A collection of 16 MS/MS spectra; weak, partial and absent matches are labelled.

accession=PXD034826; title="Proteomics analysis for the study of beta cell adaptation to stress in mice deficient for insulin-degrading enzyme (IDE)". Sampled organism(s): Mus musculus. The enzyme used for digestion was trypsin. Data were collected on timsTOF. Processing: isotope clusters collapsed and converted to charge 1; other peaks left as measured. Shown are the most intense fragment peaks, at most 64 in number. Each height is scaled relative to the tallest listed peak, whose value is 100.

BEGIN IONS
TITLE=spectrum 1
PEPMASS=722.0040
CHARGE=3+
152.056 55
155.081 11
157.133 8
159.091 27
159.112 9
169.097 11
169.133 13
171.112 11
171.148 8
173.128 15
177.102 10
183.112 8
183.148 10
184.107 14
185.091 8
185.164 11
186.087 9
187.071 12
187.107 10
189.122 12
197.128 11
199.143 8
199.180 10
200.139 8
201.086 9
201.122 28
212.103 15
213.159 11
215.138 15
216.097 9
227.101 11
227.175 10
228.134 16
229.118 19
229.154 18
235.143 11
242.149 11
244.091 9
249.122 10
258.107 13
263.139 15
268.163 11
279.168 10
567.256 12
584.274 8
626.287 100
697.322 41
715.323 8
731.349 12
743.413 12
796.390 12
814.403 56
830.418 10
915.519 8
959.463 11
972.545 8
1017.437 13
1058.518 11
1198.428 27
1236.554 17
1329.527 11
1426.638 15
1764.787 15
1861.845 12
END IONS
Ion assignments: 189.122 y2, 814.403 y8, 212.103 b2, 584.274 b6, 731.349 b7, 830.418 b8, 959.463 b9, 171.112 y2-H2O, 796.390 y8-H2O, 567.256 b6-NH3, 184.107 a2
Candidates:
1. NPPGFAFVEFEDPRDAADAV: probable, 90%
Matched intensity: 18%
Residues the ladder does not order: N1-P2, P3-A6, F10-D12, P13-D18, A19-V20

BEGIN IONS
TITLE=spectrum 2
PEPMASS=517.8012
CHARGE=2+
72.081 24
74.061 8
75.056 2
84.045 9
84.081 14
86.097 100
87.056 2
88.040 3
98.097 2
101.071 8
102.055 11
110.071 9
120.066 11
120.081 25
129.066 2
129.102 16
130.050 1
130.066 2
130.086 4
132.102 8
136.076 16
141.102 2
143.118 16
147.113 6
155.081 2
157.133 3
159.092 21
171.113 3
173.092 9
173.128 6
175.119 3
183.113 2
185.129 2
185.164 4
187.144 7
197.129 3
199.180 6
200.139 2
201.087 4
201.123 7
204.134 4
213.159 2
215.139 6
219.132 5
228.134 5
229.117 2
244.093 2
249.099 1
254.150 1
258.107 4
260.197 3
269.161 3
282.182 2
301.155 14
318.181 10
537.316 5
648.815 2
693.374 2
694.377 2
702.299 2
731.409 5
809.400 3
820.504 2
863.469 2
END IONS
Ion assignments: nothing assigned
Candidates: none found

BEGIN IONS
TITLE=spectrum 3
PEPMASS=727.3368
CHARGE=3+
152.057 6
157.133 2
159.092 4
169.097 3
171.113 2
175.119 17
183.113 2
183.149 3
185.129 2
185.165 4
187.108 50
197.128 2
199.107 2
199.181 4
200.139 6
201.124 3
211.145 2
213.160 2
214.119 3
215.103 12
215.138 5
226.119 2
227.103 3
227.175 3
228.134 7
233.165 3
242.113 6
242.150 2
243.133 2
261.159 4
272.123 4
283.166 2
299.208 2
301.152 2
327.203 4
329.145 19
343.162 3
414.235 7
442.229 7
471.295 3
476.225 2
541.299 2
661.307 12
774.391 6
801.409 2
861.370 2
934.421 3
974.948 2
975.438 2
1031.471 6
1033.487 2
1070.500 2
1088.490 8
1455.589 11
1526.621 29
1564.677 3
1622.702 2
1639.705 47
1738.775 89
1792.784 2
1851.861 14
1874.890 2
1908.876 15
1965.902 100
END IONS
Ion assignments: nothing assigned
Candidates: no confident match

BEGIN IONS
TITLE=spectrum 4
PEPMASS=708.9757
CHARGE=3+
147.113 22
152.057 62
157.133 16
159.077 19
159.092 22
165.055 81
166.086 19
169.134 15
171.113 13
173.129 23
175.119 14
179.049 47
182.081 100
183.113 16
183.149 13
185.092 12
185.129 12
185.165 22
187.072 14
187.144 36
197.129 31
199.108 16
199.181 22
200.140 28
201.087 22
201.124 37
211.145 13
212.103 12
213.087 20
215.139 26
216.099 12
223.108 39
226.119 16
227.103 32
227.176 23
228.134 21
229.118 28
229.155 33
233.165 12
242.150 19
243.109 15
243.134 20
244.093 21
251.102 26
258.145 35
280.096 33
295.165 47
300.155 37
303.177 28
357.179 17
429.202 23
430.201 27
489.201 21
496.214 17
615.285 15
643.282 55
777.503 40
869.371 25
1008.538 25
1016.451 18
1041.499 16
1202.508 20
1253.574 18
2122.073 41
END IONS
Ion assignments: 182.081 y1, 295.165 y2, 496.214 b5, 643.282 b6, 869.371 b8, 1016.451 b9, 1202.508 b11, 226.119 b3-H2O, 615.285 a6
Candidates:
1. GSVHDFPEFDANQDAEALY: probable, 90%
Matched intensity: 18%
Residues the ladder does not order: G1-D5, P7-E8, D10-A11, N12-A17

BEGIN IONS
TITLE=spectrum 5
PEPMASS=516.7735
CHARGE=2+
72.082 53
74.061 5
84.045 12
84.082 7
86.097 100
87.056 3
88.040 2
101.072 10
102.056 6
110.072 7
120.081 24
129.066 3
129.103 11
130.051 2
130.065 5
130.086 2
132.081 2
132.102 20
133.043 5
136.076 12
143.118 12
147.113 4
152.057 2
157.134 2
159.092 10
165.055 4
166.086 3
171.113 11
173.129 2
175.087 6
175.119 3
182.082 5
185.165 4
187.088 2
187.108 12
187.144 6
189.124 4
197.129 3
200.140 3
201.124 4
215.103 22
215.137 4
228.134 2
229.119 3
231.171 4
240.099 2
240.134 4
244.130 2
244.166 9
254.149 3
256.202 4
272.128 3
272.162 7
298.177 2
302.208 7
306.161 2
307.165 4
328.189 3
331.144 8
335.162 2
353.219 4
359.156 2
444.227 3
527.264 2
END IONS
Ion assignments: 132.102 y1, 231.171 y2, 171.113 b2, 331.144 b3, 444.227 b4, 527.264 b5-H2O, 143.118 a2, 200.140 int. QV-CO, 228.134 int. QV, 359.156 int. TEQ, 72.082 imm V, 74.061 imm T, 84.045 imm E-H2O, 86.097 imm L/I, 101.072 imm Q, 102.056 imm E, 133.043 imm C(cam)
Candidates:
1. VAC(cam)ITEQVL: possible, 55%

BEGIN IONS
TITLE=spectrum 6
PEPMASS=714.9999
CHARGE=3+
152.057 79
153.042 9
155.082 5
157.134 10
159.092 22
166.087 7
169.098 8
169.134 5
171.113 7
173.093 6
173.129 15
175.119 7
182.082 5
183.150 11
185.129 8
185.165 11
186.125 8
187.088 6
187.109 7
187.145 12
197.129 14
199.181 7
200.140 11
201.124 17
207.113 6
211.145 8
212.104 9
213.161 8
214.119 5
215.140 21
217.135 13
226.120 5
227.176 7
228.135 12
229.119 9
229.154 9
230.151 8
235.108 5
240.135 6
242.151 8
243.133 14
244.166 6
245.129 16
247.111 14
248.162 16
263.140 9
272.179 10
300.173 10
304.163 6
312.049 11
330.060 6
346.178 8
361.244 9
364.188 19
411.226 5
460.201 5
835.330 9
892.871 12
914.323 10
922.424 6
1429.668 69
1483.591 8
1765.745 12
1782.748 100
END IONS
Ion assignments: 248.162 y2, 361.244 y3, 922.424 y17 2+, 300.173 b2, 460.201 b3, 914.323 b7, 1782.748 b16, 230.151 y2-H2O, 1765.745 b16-NH3, 272.179 a2, 312.049 int. D(ca)GT, 159.092 imm W
Candidates:
1. IWC(cam)FGPDGTGPNILTDITK with a calcium ion in place of two protons (+37.947 Da) (unlocalised): unlikely, 35%

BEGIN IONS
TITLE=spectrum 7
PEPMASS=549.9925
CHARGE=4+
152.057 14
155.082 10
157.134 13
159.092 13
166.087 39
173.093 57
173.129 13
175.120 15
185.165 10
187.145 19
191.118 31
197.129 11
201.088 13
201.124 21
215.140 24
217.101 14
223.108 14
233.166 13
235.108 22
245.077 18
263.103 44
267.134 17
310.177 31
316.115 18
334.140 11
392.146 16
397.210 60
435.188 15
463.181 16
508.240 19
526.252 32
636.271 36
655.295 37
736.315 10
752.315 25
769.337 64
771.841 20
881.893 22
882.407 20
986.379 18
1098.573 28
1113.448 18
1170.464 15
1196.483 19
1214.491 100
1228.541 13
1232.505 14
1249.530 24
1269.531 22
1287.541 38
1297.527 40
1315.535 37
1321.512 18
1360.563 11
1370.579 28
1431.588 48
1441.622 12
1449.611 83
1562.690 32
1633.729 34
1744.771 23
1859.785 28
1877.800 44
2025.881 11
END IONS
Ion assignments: 310.177 y2, 397.210 y3, 526.252 y4, 655.295 y5, 769.337 y6, 1249.530 y10, 1449.611 y12, 1562.690 y13, 1633.729 y14, 881.893 y15 2+, 1877.800 y16, 173.093 b2, 435.188 b4, 1214.491 b11, 1315.535 b12, 508.240 y4-H2O, 752.315 y6-NH3, 1232.505 y10-NH3, 1360.563 y11-H2O, 1431.588 y12-H2O, 1744.771 y15-H2O, 1859.785 y16-H2O, 155.082 b2-H2O, 1196.483 b11-H2O, 1297.527 b12-H2O, 1287.541 a12, 187.145 int. TL-CO, 197.129 int. TL-H2O, 201.088 int. EA, 215.140 int. TL, 235.108 int. FD-CO, 245.077 int. DE, 263.103 int. FD, 316.115 int. DEA, 334.140 int. AFD, 392.146 int. FDE, 463.181 int. AFDE
Candidates:
1. TAFDEAIAELDTLNEESYK with a calcium ion in place of two protons (+37.947 Da); the site is not settled: probable, 90%

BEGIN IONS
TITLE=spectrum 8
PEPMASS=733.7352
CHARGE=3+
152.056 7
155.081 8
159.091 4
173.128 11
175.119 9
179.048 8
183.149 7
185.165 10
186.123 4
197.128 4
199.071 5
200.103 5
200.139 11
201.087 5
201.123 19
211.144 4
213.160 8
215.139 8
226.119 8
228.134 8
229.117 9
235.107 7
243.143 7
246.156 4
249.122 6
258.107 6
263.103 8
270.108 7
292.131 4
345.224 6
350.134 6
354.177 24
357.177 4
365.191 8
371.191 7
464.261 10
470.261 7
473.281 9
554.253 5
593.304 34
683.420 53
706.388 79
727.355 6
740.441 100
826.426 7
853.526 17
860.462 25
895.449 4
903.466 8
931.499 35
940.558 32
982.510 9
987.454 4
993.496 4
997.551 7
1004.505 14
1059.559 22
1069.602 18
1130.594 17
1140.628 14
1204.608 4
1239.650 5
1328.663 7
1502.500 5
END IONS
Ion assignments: 175.119 y1, 246.156 y2, 345.224 y3, 473.281 y4, 683.420 y6, 740.441 y7, 853.526 y8, 940.558 y9, 1069.602 y10, 1140.628 y11, 228.134 b2, 365.191 b3, 464.261 b4, 593.304 b5, 706.388 b6, 860.462 b8, 931.499 b9, 1059.559 b10, 1130.594 b11, 1328.663 b13-H2O, 200.139 a2, 155.081 int. PG, 173.128 int. SL-CO, 183.149 int. IP-CO, 200.103 int. AQ, 201.087 int. AE, 201.123 int. SL, 211.144 int. IP, 226.119 int. PGA, 229.117 int. VE, 354.177 int. PGAQ, 554.253 int. PGAQAE
Candidates:
1. (cam)-GIHVEIPGAQAESLGPLQVAR: likely, 65%
2. GIH(cam)VEIPGAQAESLGPLQVAR: unlikely, 10%
The doubt is over which residue is modified.

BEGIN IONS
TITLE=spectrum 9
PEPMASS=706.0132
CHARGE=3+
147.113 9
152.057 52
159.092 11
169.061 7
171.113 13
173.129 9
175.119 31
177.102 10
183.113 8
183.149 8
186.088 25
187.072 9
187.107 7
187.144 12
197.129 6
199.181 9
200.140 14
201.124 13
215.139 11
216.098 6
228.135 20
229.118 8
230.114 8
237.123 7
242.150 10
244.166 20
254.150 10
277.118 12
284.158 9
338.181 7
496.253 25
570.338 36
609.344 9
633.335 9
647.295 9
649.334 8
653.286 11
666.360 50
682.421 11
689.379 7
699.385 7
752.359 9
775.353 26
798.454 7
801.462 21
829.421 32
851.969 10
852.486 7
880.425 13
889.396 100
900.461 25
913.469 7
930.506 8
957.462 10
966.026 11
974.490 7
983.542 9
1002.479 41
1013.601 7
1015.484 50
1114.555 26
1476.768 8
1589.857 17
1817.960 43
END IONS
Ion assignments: 175.119 y1, 338.181 y2, 496.253 y4, 666.360 y6, 829.421 y7, 900.461 y8, 1015.484 y9, 1114.555 y10, 647.295 b5, 775.353 b6, 889.396 b7, 1002.479 b8, 649.334 y6-NH3, 177.102 a1, 974.490 a8, 171.113 int. GI, 187.072 int. DA, 200.140 int. NI-CO, 228.135 int. NI
Candidates:
1. (cam)-FTHGFQNIVDAYGIGTYR: possible, 50%
2. FTH(cam)GFQNIVDAYGIGTYR: unlikely, 20%
The doubt is over which residue is modified.

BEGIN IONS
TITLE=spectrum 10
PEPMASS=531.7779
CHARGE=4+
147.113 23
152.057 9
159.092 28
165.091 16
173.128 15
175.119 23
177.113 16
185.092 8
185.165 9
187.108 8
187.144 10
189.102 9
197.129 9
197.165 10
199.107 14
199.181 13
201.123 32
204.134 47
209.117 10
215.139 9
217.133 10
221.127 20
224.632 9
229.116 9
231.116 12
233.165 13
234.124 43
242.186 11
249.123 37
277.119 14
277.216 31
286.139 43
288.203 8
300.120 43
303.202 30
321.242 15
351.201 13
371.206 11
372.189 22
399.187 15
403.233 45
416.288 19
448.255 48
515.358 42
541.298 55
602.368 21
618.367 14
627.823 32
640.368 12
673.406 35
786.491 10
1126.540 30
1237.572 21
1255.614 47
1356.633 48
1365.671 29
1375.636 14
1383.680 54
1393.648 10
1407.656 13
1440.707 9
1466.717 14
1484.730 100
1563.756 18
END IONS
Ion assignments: 147.113 y1, 204.134 y2, 351.201 y3, 448.255 y4, 224.632 y4 2+, 618.367 y6, 627.823 y12 2+, 1383.680 y13, 1484.730 y14, 242.186 b2, 541.298 b5, 640.368 b6, 371.206 b7 2+, 1393.648 b13, 1563.756 b15, 187.108 y2-NH3, 1365.671 y13-H2O, 1466.717 y14-H2O, 1375.636 b13-H2O, 300.120 int. PSD, 399.187 int. PSDV
Candidates:
1. KLPSDVTEGEVISLGLPFGK, carrying a calcium ion in place of two protons (+37.947 Da) at an undetermined site: probable, 90%

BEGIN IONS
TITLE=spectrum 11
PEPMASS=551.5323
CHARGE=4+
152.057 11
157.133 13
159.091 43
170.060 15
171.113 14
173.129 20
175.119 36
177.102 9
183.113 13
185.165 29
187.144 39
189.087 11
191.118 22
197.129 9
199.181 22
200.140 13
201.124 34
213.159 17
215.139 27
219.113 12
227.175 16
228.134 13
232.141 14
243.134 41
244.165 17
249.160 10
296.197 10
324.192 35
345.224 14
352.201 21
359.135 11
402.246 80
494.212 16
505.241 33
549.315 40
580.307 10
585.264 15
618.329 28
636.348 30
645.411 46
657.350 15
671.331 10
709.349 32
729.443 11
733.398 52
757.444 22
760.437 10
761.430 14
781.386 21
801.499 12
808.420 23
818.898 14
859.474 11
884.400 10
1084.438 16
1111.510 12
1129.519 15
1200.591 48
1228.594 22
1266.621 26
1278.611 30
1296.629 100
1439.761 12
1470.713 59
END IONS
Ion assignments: nothing assigned
Candidates: unassigned

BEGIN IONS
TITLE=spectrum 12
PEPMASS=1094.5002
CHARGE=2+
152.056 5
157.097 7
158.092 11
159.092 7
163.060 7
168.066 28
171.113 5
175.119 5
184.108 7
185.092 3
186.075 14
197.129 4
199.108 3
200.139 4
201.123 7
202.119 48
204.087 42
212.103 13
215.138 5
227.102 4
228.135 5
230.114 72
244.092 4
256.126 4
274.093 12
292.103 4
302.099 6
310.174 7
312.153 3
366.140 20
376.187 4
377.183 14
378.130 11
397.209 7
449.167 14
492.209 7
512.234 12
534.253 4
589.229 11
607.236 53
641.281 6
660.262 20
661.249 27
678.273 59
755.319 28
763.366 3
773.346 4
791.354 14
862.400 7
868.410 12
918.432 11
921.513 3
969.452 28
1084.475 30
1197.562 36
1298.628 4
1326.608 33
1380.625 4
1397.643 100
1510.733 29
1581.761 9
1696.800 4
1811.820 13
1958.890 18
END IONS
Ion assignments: 310.174 y2, 397.209 y3, 512.234 y4, 641.281 y5, 755.319 y6, 868.410 y7, 969.452 y8, 1084.475 y9, 1197.562 y10, 1326.608 y11, 1397.643 y12, 1510.733 y13, 1581.761 y14, 1696.800 y15, 1811.820 y16, 1958.890 y17, 230.114 b2, 377.183 b3, 492.209 b4, 607.236 b5, 678.273 b6, 791.354 b7, 862.400 b8, 1380.625 y12-NH3, 212.103 b2-H2O, 589.229 b5-H2O, 660.262 b6-H2O, 773.346 b7-H2O, 202.119 a2, 763.366 a7, 197.129 int. TL-H2O, 200.139 int. LN-CO, 215.138 int. TL, 228.135 int. LN, 244.092 int. NE, 302.099 int. DDA, 378.130 int. FDD, 449.167 int. AFDD
Candidates:
1. (cam)-TAFDDAIAELDTLNEDSYK: likely, 70%

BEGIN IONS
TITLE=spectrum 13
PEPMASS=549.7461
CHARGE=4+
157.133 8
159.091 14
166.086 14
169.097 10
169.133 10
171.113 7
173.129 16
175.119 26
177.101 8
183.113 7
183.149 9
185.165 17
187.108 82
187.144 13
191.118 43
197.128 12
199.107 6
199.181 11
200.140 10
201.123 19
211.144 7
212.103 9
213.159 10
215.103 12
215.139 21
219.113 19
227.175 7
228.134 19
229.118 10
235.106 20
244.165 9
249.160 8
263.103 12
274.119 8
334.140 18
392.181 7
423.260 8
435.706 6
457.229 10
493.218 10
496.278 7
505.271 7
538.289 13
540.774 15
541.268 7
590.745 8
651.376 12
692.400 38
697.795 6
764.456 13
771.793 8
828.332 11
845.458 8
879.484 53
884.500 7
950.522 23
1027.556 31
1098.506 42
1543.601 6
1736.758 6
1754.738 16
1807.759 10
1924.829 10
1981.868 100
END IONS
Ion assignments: nothing assigned
Candidates: none found

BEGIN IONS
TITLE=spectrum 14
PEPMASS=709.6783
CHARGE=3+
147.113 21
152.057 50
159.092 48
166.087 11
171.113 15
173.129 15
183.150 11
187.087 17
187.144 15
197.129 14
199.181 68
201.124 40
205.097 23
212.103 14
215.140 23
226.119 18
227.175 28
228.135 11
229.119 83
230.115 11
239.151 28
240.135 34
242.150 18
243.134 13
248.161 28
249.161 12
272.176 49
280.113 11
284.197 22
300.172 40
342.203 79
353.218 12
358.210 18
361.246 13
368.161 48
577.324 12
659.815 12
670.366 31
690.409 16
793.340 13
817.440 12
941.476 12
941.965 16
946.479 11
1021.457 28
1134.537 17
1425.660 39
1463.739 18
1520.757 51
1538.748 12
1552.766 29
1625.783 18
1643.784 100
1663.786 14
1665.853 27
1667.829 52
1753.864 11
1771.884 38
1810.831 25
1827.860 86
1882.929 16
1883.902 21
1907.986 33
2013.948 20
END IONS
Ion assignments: 147.113 y1, 248.161 y2, 361.246 y3, 577.324 y5, 690.409 y6, 1463.739 y14, 1520.757 y15, 1667.829 y16, 1827.860 y17, 2013.948 y18, 300.172 b2, 1810.831 y17-NH3, 272.176 a2, 159.092 imm W
Candidates:
1. IWC(cam)FGPDGTGPNILTDITK with a sodium ion in place of a proton (+21.982 Da); the site is not settled: probable, 90%

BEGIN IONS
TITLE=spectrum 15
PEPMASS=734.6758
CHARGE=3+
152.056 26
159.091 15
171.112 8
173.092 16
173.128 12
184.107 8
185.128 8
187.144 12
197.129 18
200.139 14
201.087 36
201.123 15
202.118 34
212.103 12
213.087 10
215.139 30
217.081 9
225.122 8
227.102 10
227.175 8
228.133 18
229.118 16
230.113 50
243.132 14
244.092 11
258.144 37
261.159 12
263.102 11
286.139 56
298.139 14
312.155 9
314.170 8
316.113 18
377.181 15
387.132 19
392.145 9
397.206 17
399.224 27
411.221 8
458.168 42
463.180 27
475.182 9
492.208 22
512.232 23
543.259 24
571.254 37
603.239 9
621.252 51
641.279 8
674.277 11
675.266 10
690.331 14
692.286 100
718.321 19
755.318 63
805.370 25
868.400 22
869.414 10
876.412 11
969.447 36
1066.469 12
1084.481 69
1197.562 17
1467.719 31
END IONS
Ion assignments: 397.206 y3, 512.232 y4, 641.279 y5, 755.318 y6, 868.400 y7, 969.447 y8, 1084.481 y9, 1197.562 y10, 230.113 b2, 377.181 b3, 492.208 b4, 621.252 b5, 692.286 b6, 805.370 b7, 876.412 b8, 1066.469 y9-H2O, 212.103 b2-H2O, 603.239 b5-H2O, 674.277 b6-H2O, 202.118 a2, 173.092 int. EA-CO, 185.128 int. AI, 187.144 int. TL-CO, 197.129 int. TL-H2O, 200.139 int. LN-CO, 201.087 int. EA, 201.123 int. LD-CO, 215.139 int. TL, 217.081 int. DT, 225.122 int. EL-H2O, 228.133 int. LN, 229.118 int. LD, 243.132 int. EL, 244.092 int. NE, 263.102 int. FD, 314.170 int. EAI, 316.113 int. DEA, 392.145 int. FDE, 463.180 int. AFDE
Candidates:
1. (cam)-TAFDEAIAELDTLNEDSYK: likely, 75%

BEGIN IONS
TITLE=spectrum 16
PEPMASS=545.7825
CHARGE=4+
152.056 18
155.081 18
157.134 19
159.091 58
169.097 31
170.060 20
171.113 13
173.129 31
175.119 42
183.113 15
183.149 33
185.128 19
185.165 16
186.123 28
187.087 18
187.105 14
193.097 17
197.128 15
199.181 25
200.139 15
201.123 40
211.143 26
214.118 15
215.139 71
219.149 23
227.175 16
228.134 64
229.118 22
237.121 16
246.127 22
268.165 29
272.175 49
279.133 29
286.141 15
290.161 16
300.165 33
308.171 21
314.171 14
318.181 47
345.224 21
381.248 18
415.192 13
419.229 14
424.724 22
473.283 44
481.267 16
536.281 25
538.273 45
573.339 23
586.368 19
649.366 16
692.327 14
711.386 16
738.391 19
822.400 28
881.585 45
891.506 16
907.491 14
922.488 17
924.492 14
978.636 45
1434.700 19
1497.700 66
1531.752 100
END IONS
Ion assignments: 175.119 y1, 345.224 y3, 473.283 y4, 586.368 y5, 1434.700 y14, 1531.752 y15, 171.113 b2, 308.171 b3, 536.281 b5, 649.366 b6, 1497.700 b15, 290.161 b3-H2O, 268.165 int. IPG, 381.248 int. LGPL
Candidates:
1. GIHVEIPGAQAESLGPLQVAR, carrying a calcium ion in place of two protons (+37.947 Da) at an undetermined site: probable, 90%